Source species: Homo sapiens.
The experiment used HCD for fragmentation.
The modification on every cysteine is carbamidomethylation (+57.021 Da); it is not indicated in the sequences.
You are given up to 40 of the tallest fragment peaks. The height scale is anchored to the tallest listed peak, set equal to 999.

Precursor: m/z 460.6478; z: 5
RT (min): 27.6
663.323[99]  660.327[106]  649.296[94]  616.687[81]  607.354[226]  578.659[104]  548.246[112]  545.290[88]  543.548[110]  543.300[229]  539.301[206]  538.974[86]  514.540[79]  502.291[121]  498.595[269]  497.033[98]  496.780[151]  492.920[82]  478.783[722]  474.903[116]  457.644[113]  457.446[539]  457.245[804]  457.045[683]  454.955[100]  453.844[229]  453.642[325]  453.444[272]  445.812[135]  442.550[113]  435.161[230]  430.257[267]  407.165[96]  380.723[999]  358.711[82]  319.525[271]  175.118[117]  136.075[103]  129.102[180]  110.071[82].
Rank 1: EDAHLTQYKKEPVTTRQVR (confidence 90%)
Chemical formula: C99H163N31O32
Calculated monoisotopic mass: 2298.2080 Da
Precursor mass error: -2.4 ppm
Bonds covered: 8 of 18
From protein: Keratin, type I cytoskeletal 17 (KRT17, Q04695)
Protein positions: 391-409
Protein's organism: Homo sapiens
Measured neutral mass: 2298.203 Da
Order not shown by the fragments: E1-L5, T6-Q7, Y8-K9, T14-V18
Assignments: y6 2+ at 380.723, prec-NH3 5+ at 457.245, y8 2+ at 478.783, prec-H2O 5+ at 457.045, prec-NH3 5+ isotope at 457.446, y8 3+ at 319.525, y7 2+ at 430.257, b4-H2O at 435.161, y9 2+ at 543.300, y10 2+ at 607.354, y12 3+ at 502.291, y1 at 175.118, prec-NH3 5+ 2nd isotope at 457.644, b5-H2O at 548.246, y14 3+ at 578.659, imm(Y) at 136.075, b11-H2O 2+ at 663.323, b6-H2O at 649.296, imm(H) at 110.071